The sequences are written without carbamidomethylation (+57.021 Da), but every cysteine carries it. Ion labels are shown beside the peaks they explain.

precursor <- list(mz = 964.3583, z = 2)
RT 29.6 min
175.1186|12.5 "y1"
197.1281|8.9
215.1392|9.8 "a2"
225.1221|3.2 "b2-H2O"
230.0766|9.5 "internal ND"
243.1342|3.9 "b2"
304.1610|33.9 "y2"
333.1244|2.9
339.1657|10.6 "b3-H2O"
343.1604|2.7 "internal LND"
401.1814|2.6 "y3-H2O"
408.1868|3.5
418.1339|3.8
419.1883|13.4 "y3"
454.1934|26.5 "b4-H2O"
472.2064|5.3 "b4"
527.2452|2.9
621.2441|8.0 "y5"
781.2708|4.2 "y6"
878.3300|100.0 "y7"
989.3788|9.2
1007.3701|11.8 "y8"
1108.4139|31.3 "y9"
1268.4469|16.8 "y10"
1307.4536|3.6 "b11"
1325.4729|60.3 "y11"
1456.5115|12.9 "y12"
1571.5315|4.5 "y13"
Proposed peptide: ELNDMGCTEPCSDDER
Confidence: secure
Chemical formula: C72H114N22O34S3 | Monoisotopic mass: 1926.7030 Da | Matched intensity: 93% | Bond coverage: 13 of 15 | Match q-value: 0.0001 | Measured neutral mass: 1926.702 Da | Order not fixed by the main ion series: E1-L2, S12-D13

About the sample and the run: organism=Phaeocystis antarctica. Digestion was done with trypsin. Instrument = Q Exactive.